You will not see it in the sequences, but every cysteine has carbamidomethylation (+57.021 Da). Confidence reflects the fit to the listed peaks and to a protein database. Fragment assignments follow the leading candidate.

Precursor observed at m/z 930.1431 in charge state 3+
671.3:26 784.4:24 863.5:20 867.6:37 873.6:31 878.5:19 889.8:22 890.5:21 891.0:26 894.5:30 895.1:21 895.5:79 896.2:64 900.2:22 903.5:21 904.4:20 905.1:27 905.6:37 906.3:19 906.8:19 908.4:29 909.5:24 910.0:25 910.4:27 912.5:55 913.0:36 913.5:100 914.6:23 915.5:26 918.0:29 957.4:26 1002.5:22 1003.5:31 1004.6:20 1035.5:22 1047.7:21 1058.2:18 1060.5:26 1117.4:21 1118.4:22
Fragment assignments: 671.3 y5; 784.4 y6; 1002.5 y8; 1003.5 b18(2+); 1117.4 b20(2+)
Matches:
- IM[Oxidation]SIVDPNRLGVVTFQAFIDFM[Oxidation]SR [about even, 60%]
Observed mass: 2787.407 Da

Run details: Organism(s): Homo sapiens. Conditions of this sample: strain: primary aortic vascular smooth muscle cells; material: decellularized extracellular matrix; genotype: Sox9 overexpression; treatment: EGFP-CMV-Sox9 adenovirus; cell state: young (early passage). Proteins were proteolysed with trypsin. Instrument of acquisition: Orbitrap Fusion Lumos. Expect fragment mass errors of up to 0.5 m/z.